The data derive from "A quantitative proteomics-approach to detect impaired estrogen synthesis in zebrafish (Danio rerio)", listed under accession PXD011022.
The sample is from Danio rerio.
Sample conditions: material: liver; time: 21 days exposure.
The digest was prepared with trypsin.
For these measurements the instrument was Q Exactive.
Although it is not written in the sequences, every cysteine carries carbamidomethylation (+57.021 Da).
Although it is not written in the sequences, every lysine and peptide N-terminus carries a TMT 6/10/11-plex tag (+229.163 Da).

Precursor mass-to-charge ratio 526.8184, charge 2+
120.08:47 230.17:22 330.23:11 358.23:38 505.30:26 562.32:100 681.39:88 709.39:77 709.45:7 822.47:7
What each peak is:
* 358.23 = b1+
* 505.30 = b2+
* 562.32 = b3+
* 709.39 = b4+
* 822.47 = b5+
* 330.23 = a1+
* 681.39 = a4+
* 120.08 = imm. F
* 230.17 = cleaved tag
Ranked matches: {"QFGFIVL": "98%"}
PTMs: only the fixed ones; Monoisotopic mass: 1051.6269 Da; Mass error: -4.4 ppm; Explained intensity: 98%; From protein: Small ribosomal subunit protein uS8 (rps15a, Q6Q420); Protein positions: 98-104; Species: Danio rerio; Neutral mass: 1051.622 Da; Specificity: one end was not made by the enzyme